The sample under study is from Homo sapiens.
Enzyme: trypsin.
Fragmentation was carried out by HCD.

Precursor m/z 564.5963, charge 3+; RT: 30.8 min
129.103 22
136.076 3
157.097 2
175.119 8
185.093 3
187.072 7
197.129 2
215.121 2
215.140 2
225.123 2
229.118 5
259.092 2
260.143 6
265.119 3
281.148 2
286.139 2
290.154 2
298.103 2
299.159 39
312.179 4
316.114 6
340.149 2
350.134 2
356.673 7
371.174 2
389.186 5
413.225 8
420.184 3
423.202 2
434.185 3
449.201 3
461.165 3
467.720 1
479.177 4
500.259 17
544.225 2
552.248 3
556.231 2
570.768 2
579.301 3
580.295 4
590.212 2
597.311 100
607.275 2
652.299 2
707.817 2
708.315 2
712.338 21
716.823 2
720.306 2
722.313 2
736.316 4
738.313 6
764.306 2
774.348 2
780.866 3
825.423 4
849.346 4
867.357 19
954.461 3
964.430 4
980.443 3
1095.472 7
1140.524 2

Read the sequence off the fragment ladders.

The precursor is at m/z 564.5963, its charge is 3+, and its neutral mass is 1690.767 Da.

y series, reading in from the C-terminus, initial value water plus a proton (19.018):
y1 175.119: +156.101 = R
y2 312.179: +137.060 = H
y3 413.225: +101.046 = T
y4 500.259: +87.034 = S
y5 597.311: +97.052 = P
y6 712.338: +115.027 = D
y7 825.423: +113.085 = L/I
y8 954.461: +129.038 = possibly E
y ion 1140.524: +186.063 = a gap consistent with W, or A + D, or E + G
Remaining mass between the last y ion and MH+: 551.25 = a gap of unknown composition

With a proton (1.007) as the starting point, the b ladder from the N-terminus reads:
b2 260.143: +259.136 = a gap consistent with K + M
b3 389.186: +129.043 = E
b4 552.248: +163.062 = Y
b ion 738.313: +186.065 = a gap consistent with W, or A + D, or E + G
b ion 867.357: +129.044 = possibly E
b ion 980.443: +113.086 = L/I
b ion 1095.472: +115.029 = D

What the steps support is [gap 259.136]EY[gap 186.065][gap 129.044]LDPSTHR; they leave the rest open. Any L could be I.

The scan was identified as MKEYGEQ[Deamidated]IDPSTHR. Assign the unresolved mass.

MK accounts for the 259.136 gap (calc. 259.135).
GE accounts for the 186.065 gap (calc. 186.064).
Q[Deamidated] accounts for the 129.044 gap (calc. 129.043).
Its calculated mass is 1690.762 Da, and the precursor gives 1690.767.

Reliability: 99%
Assigned peaks: y1 +R 175.119; y2 +H 312.179; y3 +T 413.225; y4 +S 500.259; y5 +P 597.311; y5^2 299.159; y6 +D 712.338; y6^2 356.673; y7 +I 825.423; y8 +Q[Deamidated] 954.461; y10 +GE 1140.524; y10^2 570.768; y11^2 +Y 652.299; y12^2 +E 716.823; y13^2 +K 780.866; b2 +MK 260.143; b3 +E 389.186; b4 +Y 552.248; b6 +GE 738.313; b7 +Q[Deamidated] 867.357; b7^2 434.185; b8 +I 980.443; b9 +D 1095.472; y5-18 579.301; y5-18^2 290.154; y12-18^2 707.817; y12-17^2 708.315; b3-18 371.174; b6-18 720.306; b7-18 849.346; internal PS-28 157.097; internal PS 185.093; internal GE 187.072; internal ID 229.118; internal EQ[Deamidated] 259.092; internal PST 286.139; internal GEQ[Deamidated]-18 298.103; internal GEQ[Deamidated] 316.114; internal EYG 350.134; internal PSTH 423.202; internal EYGE 479.177; imm. Y 136.076